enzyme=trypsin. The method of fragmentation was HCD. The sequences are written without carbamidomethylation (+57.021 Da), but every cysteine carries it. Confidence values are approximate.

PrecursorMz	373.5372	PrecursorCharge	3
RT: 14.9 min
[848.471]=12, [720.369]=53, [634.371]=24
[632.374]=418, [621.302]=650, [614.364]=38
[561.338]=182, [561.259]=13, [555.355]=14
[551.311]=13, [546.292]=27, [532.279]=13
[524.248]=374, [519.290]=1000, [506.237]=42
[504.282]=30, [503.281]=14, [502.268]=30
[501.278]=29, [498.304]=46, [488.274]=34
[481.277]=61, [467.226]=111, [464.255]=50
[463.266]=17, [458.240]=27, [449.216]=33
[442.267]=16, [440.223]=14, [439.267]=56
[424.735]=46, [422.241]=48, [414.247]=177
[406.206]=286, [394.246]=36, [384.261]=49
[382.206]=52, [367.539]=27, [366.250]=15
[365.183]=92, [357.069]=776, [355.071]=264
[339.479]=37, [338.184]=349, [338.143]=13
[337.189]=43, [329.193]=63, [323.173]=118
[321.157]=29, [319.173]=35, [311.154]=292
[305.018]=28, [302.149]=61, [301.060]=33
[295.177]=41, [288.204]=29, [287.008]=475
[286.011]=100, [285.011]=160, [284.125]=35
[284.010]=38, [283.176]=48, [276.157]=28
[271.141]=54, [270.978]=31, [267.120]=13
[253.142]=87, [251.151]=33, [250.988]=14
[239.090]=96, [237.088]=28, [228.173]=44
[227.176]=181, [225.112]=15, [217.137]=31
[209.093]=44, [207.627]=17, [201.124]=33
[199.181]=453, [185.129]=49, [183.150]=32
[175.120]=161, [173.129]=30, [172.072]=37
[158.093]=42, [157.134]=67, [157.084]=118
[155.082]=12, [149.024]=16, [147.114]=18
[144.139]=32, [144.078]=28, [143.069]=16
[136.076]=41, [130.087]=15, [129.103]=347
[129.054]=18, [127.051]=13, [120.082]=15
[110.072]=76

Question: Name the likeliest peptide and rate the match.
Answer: {"NGVKVPGEYR": "99%"}

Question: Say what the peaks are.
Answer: 136.076 is immonium Y | 144.078 is a2 | 158.093 is y1-NH3 | 172.072 is b2 | 175.120 is y1 | 225.112 is y3-H2O(2+) | 271.141 is b3 | 284.125 is int(PGE) | 302.149 is y5-H2O(2+) | 311.154 is y5(2+) | 321.157 is y2-NH3 | 338.184 is y2 | 367.539 is p-H2O(3+) | 382.206 is b4-NH3 | 384.261 is int(GVKV) | 424.735 is y7(2+) | 449.216 is y3-H2O | 467.226 is y3 | 481.277 is b5-NH3 | 498.304 is b5 | 506.237 is y4-H2O | 524.248 is y4 | 621.302 is y5 | 634.371 is b7-H2O | 720.369 is y6 | 848.471 is y7